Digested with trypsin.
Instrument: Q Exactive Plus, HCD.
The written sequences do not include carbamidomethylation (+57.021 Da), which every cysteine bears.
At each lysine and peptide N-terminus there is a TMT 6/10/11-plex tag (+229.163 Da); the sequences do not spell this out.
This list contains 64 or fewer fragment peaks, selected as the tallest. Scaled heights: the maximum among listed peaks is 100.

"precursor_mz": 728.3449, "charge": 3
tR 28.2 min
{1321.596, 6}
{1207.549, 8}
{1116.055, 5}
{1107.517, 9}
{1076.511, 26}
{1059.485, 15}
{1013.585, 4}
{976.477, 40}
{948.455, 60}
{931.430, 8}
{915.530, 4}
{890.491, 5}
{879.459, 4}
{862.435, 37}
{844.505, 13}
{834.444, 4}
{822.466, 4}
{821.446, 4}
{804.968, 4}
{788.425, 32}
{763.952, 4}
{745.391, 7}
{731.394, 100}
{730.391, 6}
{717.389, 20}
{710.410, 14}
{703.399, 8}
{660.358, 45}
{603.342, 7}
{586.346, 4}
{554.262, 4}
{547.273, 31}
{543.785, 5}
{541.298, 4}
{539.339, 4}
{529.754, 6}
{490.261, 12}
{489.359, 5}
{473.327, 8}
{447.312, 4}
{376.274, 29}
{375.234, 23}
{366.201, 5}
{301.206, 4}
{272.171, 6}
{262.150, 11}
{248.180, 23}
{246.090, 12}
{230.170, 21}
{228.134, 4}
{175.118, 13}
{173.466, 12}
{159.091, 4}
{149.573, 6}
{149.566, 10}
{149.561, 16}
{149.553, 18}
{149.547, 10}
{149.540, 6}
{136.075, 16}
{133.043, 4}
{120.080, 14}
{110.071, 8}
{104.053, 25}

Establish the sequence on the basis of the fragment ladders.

The precursor is at m/z 728.3449, its charge is 3+, and its neutral mass is 2182.013 Da.

y ions: C-terminus first, starting mass water plus a proton (19.018):
y1 175.118: +156.100 = R
y2 262.150: +87.032 = S
y3 375.234: +113.084 = L/I
y4 490.261: +115.027 = D
y5 603.342: +113.081 = L/I
y6 717.389: +114.047 = N
y7 788.425: +71.036 = A
y8 948.455: +160.030 = C(+57.02)
y9 1076.511: +128.056 = Q
y10 1207.549: +131.038 = M
y11 1321.596: +114.047 = N
The last y ion falls 861.42 short of MH+, which corresponds to a gap, not read here

From the N-terminus, the b series, with one proton (1.007) as its origin:
b1 301.206: +300.199 = A with the terminal +229.16
b3 547.273: +246.067 = possibly D + M
b4 660.358: +113.085 = L/I
b5 731.394: +71.036 = A
b6 862.435: +131.041 = M
b7 976.477: +114.042 = N
b8 1107.517: +131.040 = M

Result: A[gap 246.067]LAMNMQCANLDLSR, incomplete where a mass is shown. I and L are not distinguished.

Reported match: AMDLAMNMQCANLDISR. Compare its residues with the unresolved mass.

246.067 = MD (calculated 246.067)
The peptide's calculated mass is 2182.021 Da.

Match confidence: firm
Fragment ions: 104.05 imm. M; 133.04 imm. C(cam); 175.12 y1+; 228.13 internal-NL; 230.17 tag ion; 246.09 internal-MN; 262.15 y2+; 301.21 b1+; 375.23 y3+; 490.26 y4+; 529.75 y9-H2O++; 547.27 b3+; 603.34 y5+; 660.36 b4+; 703.40 a5+; 717.39 y6+; 731.39 b5+; 788.43 y7+; 834.44 a6+; 862.44 b6+; 931.43 y8-NH3+; 948.46 y8+; 976.48 b7+; 1059.49 y9-NH3+; 1076.51 y9+; 1107.52 b8+; 1207.55 y10+; 1321.60 y11+